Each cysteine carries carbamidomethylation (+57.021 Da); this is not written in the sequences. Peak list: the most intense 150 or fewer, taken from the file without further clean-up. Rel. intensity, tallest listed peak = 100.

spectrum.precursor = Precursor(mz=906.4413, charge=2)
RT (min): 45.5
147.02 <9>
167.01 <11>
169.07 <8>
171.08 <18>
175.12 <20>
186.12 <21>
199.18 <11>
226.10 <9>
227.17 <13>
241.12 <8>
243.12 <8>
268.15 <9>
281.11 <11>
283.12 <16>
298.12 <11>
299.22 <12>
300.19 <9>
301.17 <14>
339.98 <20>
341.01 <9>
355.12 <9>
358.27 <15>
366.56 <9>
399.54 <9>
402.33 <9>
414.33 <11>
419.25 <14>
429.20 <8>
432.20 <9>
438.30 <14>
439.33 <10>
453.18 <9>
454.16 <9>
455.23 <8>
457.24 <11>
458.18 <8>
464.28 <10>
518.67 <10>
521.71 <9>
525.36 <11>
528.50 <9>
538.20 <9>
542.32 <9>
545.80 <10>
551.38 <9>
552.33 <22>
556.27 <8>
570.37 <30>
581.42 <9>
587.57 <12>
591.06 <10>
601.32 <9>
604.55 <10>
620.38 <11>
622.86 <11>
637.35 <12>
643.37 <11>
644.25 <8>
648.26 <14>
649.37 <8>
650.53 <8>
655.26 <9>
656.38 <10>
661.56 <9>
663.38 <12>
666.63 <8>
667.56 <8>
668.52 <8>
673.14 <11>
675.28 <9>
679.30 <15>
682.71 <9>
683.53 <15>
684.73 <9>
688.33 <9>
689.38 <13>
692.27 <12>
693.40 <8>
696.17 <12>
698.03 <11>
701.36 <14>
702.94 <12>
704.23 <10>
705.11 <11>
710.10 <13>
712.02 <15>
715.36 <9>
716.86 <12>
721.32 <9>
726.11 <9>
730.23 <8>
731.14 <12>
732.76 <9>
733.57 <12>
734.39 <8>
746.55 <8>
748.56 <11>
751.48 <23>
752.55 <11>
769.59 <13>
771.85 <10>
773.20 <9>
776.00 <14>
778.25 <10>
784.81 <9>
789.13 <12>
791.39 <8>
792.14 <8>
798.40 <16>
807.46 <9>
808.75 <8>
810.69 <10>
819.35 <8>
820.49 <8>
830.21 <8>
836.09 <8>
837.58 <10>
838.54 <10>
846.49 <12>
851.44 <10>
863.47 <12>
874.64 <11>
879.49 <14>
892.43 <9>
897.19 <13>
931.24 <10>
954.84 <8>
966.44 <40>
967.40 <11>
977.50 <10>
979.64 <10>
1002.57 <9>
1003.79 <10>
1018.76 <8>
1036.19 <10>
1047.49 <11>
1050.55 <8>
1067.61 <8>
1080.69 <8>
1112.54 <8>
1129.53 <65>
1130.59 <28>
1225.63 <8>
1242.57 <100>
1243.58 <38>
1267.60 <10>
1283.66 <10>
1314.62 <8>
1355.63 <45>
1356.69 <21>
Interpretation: VGDGKILYSQCGDLMR - 99%
PTMs: only the fixed ones
Chemical formula: C76H126N22O25S2
Calculated mass: 1810.8706 Da
Error: -1.4 ppm
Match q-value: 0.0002
Protein: Myosin light chain 6B (Myl6b, Q8CI43)
Location: 78-93
Organism: Mus musculus
Ion assignments: 175.12 is y1 | 301.17 is a4 | 419.25 is y3 | 457.24 is b5 | 542.32 is a6 | 552.33 is b6-H2O | 556.27 is y9-H2O(2+) | 570.37 is b6 | 683.53 is b7 | 684.73 is b7 M+1 | 751.48 is y6 | 752.55 is y6 M+1 | 846.49 is b8 | 879.49 is y7 | 966.44 is y8 | 967.40 is y8 M+1 | 1129.53 is y9 | 1130.59 is y9 M+1 | 1225.63 is y10-NH3 | 1242.57 is y10 | 1243.58 is y10 M+1 | 1355.63 is y11 | 1356.69 is y11 M+1

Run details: Taxonomy: Mus musculus. Enzyme: trypsin. Expect fragment mass errors of up to 0.5 m/z.